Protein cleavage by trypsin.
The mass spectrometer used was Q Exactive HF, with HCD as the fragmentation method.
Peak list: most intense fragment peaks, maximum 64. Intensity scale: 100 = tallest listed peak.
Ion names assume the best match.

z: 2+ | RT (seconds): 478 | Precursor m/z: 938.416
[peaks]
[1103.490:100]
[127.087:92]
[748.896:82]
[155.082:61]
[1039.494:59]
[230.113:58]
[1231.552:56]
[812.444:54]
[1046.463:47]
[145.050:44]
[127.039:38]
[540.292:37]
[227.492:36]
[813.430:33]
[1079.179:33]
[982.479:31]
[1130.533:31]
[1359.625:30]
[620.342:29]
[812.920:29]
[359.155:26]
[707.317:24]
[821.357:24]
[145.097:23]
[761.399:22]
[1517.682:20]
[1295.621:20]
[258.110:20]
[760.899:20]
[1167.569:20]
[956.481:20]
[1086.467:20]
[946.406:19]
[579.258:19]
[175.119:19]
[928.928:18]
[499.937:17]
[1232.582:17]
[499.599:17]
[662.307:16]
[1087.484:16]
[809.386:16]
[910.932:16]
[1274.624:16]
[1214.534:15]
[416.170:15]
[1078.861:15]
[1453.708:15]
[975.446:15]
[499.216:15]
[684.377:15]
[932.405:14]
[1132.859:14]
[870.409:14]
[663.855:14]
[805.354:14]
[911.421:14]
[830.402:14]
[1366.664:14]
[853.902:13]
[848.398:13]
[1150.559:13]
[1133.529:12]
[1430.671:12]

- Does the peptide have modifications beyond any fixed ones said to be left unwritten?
  Yes, specifically oxidation on M14.

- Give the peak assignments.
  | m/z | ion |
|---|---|
| 1103.490 | y9 |
| 1039.494 | y9-CH4SO |
| 230.113 | b2 |
| 1231.552 | y10 |
| 1046.463 | y8 |
| 982.479 | y8-CH4SO |
| 1359.625 | y11 |
| 359.155 | b3 |
| 707.317 | y5 |
| 821.357 | y6 |
| 1517.682 | y13 |
| 1086.467 | y9-NH3 |
| 579.258 | y4 |
| 175.119 | y1 |
| 1214.534 | y10-NH3 |
| 499.216 | b5-H2O |
| 932.405 | y7-NH3 |
| 1430.671 | y12 |

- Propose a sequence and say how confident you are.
  TQESAQQGPQNQEM(ox)QR
Confidence in the match: almost certain

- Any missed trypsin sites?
  None present.

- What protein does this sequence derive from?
  Ladinin 1 (LAD1, A0A3S5ZP82), residues 422 to 437.

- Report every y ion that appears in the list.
  y1, y4, y5, y6, y8, y9, y10, y11, y12 and y13.